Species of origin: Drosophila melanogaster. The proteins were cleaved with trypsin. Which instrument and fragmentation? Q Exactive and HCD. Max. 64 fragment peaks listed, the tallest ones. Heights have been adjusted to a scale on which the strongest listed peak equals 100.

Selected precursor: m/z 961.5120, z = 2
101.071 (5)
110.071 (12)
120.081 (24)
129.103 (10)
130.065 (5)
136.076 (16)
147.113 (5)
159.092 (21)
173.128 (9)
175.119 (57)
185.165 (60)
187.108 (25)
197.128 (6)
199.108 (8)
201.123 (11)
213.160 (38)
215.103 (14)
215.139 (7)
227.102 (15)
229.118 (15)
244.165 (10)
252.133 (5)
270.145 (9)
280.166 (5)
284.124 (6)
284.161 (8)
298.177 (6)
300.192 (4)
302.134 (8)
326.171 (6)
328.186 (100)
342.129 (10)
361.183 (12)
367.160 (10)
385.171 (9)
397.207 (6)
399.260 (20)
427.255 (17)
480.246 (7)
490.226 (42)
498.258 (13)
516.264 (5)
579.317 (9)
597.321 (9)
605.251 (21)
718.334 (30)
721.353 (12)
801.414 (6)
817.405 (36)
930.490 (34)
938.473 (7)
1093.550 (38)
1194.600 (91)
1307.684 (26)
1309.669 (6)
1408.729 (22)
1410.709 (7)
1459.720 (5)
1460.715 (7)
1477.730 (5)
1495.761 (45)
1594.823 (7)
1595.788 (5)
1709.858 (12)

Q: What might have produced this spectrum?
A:
- VIDVSTITYLVLDEADR - very high

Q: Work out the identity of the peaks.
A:
- y1, 175.119
- y3, 361.183
- y4, 490.226
- y5, 605.251
- y6, 718.334
- y7, 817.405
- y8, 930.490
- y9, 1093.550
- y10, 1194.600
- y11, 1307.684
- y12, 1408.729
- y13, 1495.761
- y14, 1594.823
- y15, 1709.858
- b2, 213.160
- b3, 328.186
- b4, 427.255
- b6-H2O, 597.321
- a2, 185.165
- a3, 300.192
- a4, 399.260
- internal-VS, 187.108
- internal-TI-H2O, 197.128
- internal-ID-CO, 201.123
- internal-DV, 215.103
- internal-TI, 215.139
- internal-ID, 229.118
- internal-DVS-H2O, 284.124
- internal-DVS, 302.134
- immonium Y, 136.076

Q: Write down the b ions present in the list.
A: b2, b3 and b4.